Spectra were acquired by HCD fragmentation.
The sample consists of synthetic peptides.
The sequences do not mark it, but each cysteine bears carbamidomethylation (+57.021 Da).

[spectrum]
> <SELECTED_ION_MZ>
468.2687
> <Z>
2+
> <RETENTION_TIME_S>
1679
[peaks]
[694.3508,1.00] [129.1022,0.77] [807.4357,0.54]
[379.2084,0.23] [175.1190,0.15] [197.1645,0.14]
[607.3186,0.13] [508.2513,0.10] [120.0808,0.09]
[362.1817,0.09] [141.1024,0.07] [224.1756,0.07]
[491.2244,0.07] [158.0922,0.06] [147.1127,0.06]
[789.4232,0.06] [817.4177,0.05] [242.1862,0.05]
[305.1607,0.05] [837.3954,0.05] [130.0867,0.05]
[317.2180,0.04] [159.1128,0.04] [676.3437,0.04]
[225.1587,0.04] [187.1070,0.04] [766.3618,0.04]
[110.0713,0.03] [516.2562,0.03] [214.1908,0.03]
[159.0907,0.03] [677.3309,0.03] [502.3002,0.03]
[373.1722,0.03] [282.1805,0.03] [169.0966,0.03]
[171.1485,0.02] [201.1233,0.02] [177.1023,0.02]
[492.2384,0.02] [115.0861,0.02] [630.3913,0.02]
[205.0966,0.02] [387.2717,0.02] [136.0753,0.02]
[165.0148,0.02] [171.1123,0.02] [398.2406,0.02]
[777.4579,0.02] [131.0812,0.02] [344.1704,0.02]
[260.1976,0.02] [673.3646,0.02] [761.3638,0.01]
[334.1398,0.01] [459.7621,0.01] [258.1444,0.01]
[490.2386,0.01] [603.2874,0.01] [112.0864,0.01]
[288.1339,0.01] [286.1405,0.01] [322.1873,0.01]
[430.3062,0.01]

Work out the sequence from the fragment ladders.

Precursor neutral mass is 934.523 Da (m/z 468.2687, charge state 2+).

Series: y; read from: C-terminus; start: water plus a proton (19.018):
y1 175.1190: +156.1012 = R
y2 322.1873: +147.0683 = F
y3 379.2084: +57.0211 = G
y4 508.2513: +129.0429 = E
y5 607.3186: +99.0673 = V
y6 694.3508: +87.0322 = S
y7 807.4357: +113.0849 = L/I
Final y -> MH+: 128.09 = K

Result: KLSVEGFR, 934.524 Da (calculated). The steps do not tell L from I, so the letters chosen there are not shown by the ladders.

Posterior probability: 99%
Assignments: R-NH3 immonium at 112.0864, F immonium at 120.0808, y1-NH3 at 158.0922, internal SV-CO at 159.1128, internal SV-H2O at 169.0966, y1 at 175.1190, internal GF-CO at 177.1023, internal SV at 187.1070, internal LS at 201.1233, internal GF at 205.0966, a2 at 214.1908, b2-H2O at 224.1756, b2-NH3 at 225.1587, b2 at 242.1862, internal VEG at 286.1405, y2-NH3 at 305.1607, y2 at 322.1873, internal EGF at 334.1398, y3-NH3 at 362.1817, internal SVEG at 373.1722, y3 at 379.2084, y4-H2O at 490.2386, y4-NH3 at 491.2244, y4 at 508.2513, y5 at 607.3186, y6-H2O at 676.3437, y6-NH3 at 677.3309, y6 at 694.3508, y7-H2O at 789.4232, y7 at 807.4357